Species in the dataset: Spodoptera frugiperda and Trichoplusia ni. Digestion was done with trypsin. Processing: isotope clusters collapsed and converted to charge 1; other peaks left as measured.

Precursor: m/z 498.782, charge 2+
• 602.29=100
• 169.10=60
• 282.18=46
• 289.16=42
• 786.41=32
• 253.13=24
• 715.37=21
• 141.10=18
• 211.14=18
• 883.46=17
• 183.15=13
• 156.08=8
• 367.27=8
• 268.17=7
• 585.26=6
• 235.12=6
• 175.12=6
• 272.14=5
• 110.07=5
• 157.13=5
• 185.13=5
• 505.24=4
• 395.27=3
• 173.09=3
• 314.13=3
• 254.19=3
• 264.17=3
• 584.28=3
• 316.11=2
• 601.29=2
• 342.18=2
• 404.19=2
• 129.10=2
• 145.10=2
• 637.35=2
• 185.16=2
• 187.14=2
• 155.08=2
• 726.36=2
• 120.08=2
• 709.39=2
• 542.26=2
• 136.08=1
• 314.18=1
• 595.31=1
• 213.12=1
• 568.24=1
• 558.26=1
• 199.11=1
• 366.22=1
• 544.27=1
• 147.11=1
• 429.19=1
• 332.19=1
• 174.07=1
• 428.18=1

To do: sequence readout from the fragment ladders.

Precursor record: m/z 498.782 | charge 2+ | neutral mass 995.549 Da.

Here is the y series, read from the C-terminus and starting from water plus a proton (19.018):
y1 175.12: +156.10 = R
y2 289.16: +114.04 = N
y3 404.19: +115.03 = D
y4 505.24: +101.05 = T
y5 602.29: +97.05 = P
y6 715.37: +113.08 = L/I
y7 786.41: +71.04 = A
y8 883.46: +97.05 = P
Beyond the last y ion, up to the whole peptide (MH+): 113.10 = L/I

b ions, from the N-terminus, starting at a proton (1.007):
b2 211.14: +210.13 = perhaps L/I + P (order unknown)
b3 282.18: +71.04 = A
b4 395.27: +113.09 = L/I

The match is the peptide LPALPTDNR. Its calculated mass is 995.540 Da. Caveat: nothing in these steps tells L from I.

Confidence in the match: very likely, 90%
Fragment matches:
  141.10 int(PA-28)
  157.13 int(AL-28)
  169.10 int(PA)
  175.12 y1
  183.15 a2
  185.13 int(AL)
  199.11 int(PT)
  211.14 b2
  254.19 a3
  264.17 b3-18
  272.14 y2-17
  282.18 b3
  289.16 y2
  314.13 int(PTD)
  367.27 a4
  395.27 b4
  404.19 y3
  428.18 int(PTDN)
  505.24 y4
  584.28 y5-18
  585.26 y5-17
  595.31 int(PALPTD)
  602.29 y5
  715.37 y6
  786.41 y7
  883.46 y8